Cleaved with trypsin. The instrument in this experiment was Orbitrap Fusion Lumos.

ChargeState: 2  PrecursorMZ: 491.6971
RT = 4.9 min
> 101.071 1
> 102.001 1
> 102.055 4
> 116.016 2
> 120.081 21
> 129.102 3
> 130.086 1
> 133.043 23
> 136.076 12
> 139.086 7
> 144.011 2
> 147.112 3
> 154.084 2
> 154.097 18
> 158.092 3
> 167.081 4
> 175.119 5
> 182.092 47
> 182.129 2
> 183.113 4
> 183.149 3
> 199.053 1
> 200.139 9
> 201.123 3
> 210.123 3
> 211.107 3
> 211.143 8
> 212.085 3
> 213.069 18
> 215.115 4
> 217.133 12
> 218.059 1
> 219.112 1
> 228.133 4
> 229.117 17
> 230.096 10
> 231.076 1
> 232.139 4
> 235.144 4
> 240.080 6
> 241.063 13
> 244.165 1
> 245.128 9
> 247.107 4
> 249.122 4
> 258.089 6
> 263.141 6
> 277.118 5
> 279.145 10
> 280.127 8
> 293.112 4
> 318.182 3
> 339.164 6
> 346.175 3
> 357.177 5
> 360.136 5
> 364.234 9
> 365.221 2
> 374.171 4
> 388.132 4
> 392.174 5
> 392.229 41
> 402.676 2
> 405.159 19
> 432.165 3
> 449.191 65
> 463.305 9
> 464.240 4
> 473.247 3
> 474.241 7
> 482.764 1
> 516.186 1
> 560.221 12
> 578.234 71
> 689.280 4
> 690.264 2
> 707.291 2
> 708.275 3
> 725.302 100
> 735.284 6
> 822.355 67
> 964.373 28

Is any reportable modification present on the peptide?
Yes. To be listed: carbamidomethylation on C1 and carbamidomethylation on C6.

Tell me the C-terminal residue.
It is arginine (R).

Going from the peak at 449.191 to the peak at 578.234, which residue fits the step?
The residue mass of glutamate (E) is 129.043, which matches the gap of 129.043.

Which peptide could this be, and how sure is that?
C[Carbamidomethyl]PFEGC[Carbamidomethyl]GR (confidence 99%)

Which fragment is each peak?
725.302 y6, 578.234 y5, 822.355 y7, 449.191 y4, 133.043 a1, 120.081 imm F, 405.159 b3, 217.133 internal PF-CO, 560.221 y5-H2O, 230.096 a2, 245.128 internal PF, 240.080 b2-H2O, 258.089 b2, 175.119 y1, 277.118 internal FE, 392.174 y3, 374.171 internal PFE, 232.139 y2, 249.122 internal FE-CO, 102.055 imm E, 215.115 y2-NH3, 158.092 y1-NH3, 708.275 y6-NH3, 432.165 y4-NH3, 402.676 y7-H2O²⁺, 707.291 y6-H2O, 516.186 b4-H2O, 218.059 internal GC[Carbamidomethyl]

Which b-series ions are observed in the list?
b2 and b3.